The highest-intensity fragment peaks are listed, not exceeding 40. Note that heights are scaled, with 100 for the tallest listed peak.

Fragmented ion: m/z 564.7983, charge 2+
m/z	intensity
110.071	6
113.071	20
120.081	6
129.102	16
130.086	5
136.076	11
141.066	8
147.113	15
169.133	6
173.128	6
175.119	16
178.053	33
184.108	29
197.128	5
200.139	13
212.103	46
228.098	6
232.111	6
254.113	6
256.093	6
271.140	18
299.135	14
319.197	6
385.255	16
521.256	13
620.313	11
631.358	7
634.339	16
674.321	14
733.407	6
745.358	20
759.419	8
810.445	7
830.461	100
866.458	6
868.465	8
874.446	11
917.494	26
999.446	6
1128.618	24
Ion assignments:
147.113,y1 +K
319.197,y3 +AT
521.256,y5 +SD
634.339,y6 +I
733.407,y7 +V
830.461,y8 +P
917.494,y9 +S
141.066,b1 +[Delta:H(2)C(2)]-N
212.103,b2 +A
299.135,b3 +S
129.102,y1-H2O
130.086,y1-NH3
113.071,a1
184.108,a2
271.140,a3
169.133,int(PV-CO)
197.128,int(PV)
Candidate: [Delta:H(2)C(2)]-NASPVISDATK, strong
PTMs: an acetaldehyde adduct on the N-terminus
Calculated monoisotopic mass: 1127.5823 Da
Share of listed intensity explained: 58%
Bond coverage: 8 of 10
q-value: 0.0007
Order taken from the database: S7-D8, A9-T10

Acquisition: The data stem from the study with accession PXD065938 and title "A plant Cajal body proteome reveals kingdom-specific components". Source species: Nicotiana benthamiana. Recorded for this sample: material: leaf nuclear fractions and isolated Cajal bodies; extract: fluorescence-activated sorted nuclei and particles, crosslink reversed; method: label-free, Orbitrap Exploris 480, top20 HCD; pooled peak list. Enzyme used for proteolysis: trypsin. Note that fragments of known charge are reported as if singly charged.